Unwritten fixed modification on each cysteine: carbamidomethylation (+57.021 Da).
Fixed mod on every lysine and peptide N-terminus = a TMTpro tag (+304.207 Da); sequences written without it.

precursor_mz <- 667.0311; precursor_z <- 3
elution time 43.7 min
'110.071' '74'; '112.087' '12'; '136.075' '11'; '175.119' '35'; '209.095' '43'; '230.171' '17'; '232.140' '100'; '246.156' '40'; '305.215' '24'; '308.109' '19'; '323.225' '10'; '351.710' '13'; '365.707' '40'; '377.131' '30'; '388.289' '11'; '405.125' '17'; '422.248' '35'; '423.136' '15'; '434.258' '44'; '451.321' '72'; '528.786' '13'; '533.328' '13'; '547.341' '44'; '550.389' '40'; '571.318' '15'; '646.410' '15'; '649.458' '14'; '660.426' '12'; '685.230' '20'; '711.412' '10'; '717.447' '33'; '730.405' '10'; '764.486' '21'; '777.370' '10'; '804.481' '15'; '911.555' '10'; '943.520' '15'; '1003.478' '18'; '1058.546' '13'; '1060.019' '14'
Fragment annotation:
y1 175.119
y2 246.156
y5 571.318
y9 943.520
y10 1058.546
b1 434.258
b2 533.328
b3 646.410
b4 717.447
b5 804.481
b7(2+) 528.786
imm H 110.071
imm R-NH3 112.087
whole tag 305.215
Assignment: EVLASHDSSVVPLDAR
ID confidence: secure, 99%
Could also be: none
PTMs: only the fixed ones
Theoretical neutral mass: 1998.0707 Da
Precursor mass error: +0.4 ppm
Intensity explained: 36%
From protein: Conserved oligomeric Golgi complex subunit 6 (COG6, Q9Y2V7)

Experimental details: The sample material stems from Homo sapiens. Experimental condition: material: cells. Proteolysis was carried out with trypsin. Fragmentation type: HCD.